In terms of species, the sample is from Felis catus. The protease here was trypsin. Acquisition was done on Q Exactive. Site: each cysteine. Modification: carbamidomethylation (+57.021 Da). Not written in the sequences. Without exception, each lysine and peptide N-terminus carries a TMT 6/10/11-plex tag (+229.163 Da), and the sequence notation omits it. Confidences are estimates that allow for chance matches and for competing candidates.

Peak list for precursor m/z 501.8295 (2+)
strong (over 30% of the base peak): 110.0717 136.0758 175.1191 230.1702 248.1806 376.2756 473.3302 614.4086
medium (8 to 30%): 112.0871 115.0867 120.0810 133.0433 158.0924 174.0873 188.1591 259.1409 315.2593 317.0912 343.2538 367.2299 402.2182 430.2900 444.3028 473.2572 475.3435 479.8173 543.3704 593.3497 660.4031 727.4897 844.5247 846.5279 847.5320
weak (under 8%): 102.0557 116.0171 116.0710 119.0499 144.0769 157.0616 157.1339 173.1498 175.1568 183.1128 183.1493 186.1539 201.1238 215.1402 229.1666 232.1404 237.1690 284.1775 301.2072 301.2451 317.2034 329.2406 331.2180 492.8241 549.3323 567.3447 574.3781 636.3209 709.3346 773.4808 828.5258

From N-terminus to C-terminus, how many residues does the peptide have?
7 residues.

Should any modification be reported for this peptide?
No modifications to list.

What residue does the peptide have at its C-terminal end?
Arginine (R).

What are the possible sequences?
1) LTVALTR, 98%

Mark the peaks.
112.0871 imm. R-NH3 | 158.0924 y1-NH3 | 175.1191 y1 | 230.1702 whole tag | 259.1409 y2-NH3 | 315.2593 a1 | 343.2538 b1 | 444.3028 b2 | 492.8241 prec-H2O++ | 543.3704 b3 | 614.4086 b4 | 660.4031 y6 | 727.4897 b5

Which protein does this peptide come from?
Fibronectin (FN1, A0ABI7ZUC0), residues 1029 to 1035.

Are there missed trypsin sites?
There are none.